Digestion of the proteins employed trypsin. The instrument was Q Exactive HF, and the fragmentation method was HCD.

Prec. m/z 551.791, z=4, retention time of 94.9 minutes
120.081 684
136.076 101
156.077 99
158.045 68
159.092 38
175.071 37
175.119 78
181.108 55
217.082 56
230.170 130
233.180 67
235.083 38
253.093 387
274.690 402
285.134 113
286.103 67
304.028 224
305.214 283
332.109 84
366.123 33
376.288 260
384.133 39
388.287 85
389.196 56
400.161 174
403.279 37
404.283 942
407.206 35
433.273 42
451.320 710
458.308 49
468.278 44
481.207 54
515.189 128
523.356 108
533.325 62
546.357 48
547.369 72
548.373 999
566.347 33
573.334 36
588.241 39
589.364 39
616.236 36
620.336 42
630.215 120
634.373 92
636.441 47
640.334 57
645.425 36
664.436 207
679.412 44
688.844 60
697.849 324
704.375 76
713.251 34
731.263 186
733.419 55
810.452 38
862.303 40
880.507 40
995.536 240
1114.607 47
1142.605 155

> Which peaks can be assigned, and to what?
| m/z | ion |
|---|---|
| 548.373 | y2 |
| 404.283 | b1 |
| 451.320 | y1 |
| 120.081 | Imm-F |
| 274.690 | y2^2 |
| 253.093 | internal HD |
| 697.849 | b9^2 |
| 305.214 | cleaved tag |
| 376.288 | a1 |
| 995.536 | b6 |
| 664.436 | b3 |
| 400.161 | internal DFH |
| 1142.605 | b7 |
| 515.189 | internal DDFH |
| 285.134 | internal FH |
| 523.356 | a2 |
| 332.109 | internal TDD |
| 688.844 | b9-H2O^2 |
| 640.334 | b8^2 |
| 217.082 | internal TD |
| 1114.607 | a7 |
| 636.441 | a3 |
| 679.412 | y3 |
| 880.507 | b5 |
| 384.133 | internal HDM |
| 810.452 | y4 |

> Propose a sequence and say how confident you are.
(tmtpro)-VFITDDFHDMMPK(tmtpro) [99%]